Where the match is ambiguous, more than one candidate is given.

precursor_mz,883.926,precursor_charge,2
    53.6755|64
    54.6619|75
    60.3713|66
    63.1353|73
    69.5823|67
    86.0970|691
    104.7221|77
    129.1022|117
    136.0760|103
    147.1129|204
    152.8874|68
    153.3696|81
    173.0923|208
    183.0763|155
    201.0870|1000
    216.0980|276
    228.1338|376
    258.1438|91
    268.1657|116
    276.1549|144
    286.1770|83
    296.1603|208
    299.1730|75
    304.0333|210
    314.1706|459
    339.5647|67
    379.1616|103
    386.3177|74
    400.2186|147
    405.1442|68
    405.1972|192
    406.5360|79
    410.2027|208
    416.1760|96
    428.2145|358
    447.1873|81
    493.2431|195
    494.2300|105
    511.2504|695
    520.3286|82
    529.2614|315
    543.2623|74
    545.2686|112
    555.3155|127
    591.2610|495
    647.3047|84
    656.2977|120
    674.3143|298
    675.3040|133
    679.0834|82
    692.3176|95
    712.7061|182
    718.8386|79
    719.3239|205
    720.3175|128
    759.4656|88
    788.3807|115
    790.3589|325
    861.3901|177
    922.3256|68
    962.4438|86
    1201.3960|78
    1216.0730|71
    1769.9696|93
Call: EALNTYLTAAQGEEEK
Confidence: 0.99
Alternative assignments: none
Mods: none
Explained intensity: 72%
Bonds covered: 13 of 15
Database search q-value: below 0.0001
Source protein: Heat shock 70kDa protein 4 (CNAG_06208, J9W2T4)
Species: Cryptococcus neoformans
Residues the ladder does not order: E1-A2, G12-E13
Fragment assignments:
    53.6755|64 ?
    54.6619|75 ?
    60.3713|66 ?
    63.1353|73 ?
    69.5823|67 ?
    86.0970|691 imm(L/I)
    104.7221|77 ?
    129.1022|117 y1-H2O
    136.0760|103 imm(Y)
    147.1129|204 y1
    152.8874|68 ?
    153.3696|81 ?
    173.0923|208 a2
    183.0763|155 b2-H2O
    201.0870|1000 b2
    216.0980|276 NT internal
    228.1338|376 LN internal
    258.1438|91 y2-H2O
    268.1657|116 ?
    276.1549|144 y2
    286.1770|83 a3
    296.1603|208 b3-H2O
    299.1730|75 ALN internal
    304.0333|210 ?
    314.1706|459 b3
    339.5647|67 ?
    379.1616|103 NTY internal
    386.3177|74 ?
    400.2186|147 a4
    405.1442|68 ?
    405.1972|192 y3
    406.5360|79 ?
    410.2027|208 b4-H2O
    416.1760|96 ?
    428.2145|358 b4
    447.1873|81 ?
    493.2431|195 ?
    494.2300|105 ?
    511.2504|695 b5-H2O
    520.3286|82 ?
    529.2614|315 b5
    543.2623|74 ?
    545.2686|112 ?
    555.3155|127 ?
    591.2610|495 y5
    647.3047|84 ?
    656.2977|120 ?
    674.3143|298 b6-H2O
    675.3040|133 b6-NH3
    679.0834|82 ?
    692.3176|95 b6
    712.7061|182 ?
    718.8386|79 ?
    719.3239|205 y6
    720.3175|128 ?
    759.4656|88 ?
    788.3807|115 b7-NH3
    790.3589|325 y7
    861.3901|177 y8
    922.3256|68 ?
    962.4438|86 y9
    1201.3960|78 ?
    1216.0730|71 ?
    1769.9696|93 ?

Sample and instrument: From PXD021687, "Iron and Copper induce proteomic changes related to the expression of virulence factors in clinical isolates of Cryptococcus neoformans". Sample organism: Cryptococcus neoformans VNI. Cells were broken by bead beating in lysis buffer and the cytoplasmic extract was cleaned on a concentrator gel. Proteins were reduced, alkylated and digested in-gel with trypsin. Label-free nanoLC-MS/MS was run on an EASY-nLC1000 with a Q Exactive HF. Experimental condition: strain: clinical isolate 2807 (VNI); material: cytoplasmic protein extract of yeast cells; medium: minimal medium. Proteins were digested with trypsin. The instrument in this experiment was Q Exactive HF.